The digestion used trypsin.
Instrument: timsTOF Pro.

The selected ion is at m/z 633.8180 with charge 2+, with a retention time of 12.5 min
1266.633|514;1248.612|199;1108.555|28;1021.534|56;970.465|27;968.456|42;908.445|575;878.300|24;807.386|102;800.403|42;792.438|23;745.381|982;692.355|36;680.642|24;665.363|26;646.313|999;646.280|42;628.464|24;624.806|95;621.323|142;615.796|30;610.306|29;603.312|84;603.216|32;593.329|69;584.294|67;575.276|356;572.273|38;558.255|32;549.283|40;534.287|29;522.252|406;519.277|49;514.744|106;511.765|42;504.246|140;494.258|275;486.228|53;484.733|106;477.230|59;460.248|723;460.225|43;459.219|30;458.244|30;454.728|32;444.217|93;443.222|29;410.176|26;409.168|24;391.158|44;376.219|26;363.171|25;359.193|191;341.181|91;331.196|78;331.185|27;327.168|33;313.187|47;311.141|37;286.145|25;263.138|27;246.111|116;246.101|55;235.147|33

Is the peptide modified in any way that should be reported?
None.

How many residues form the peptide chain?
12 amino acid residues.

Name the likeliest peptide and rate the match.
TGSLYVADPSTR, 99%

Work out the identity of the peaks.
460.25	y4+
575.28	y5+
646.31	y6+
745.38	y7+
908.45	y8+
454.73	y8++
1021.53	y9+
1108.56	y10+
246.11	b3+
359.19	b4+
522.25	b5+
621.32	b6+
692.36	b7+
807.39	b8+
443.22	y4-NH3+
558.26	y5-NH3+
341.18	b4-H2O+
504.25	b5-H2O+
603.31	b6-H2O+
331.20	a4+
494.26	a5+
593.33	a6+
624.81	precursor-H2O++
1266.63	precursor+
263.14	int YV
376.22	int LYV

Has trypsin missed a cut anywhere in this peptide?
Missed cleavages: none.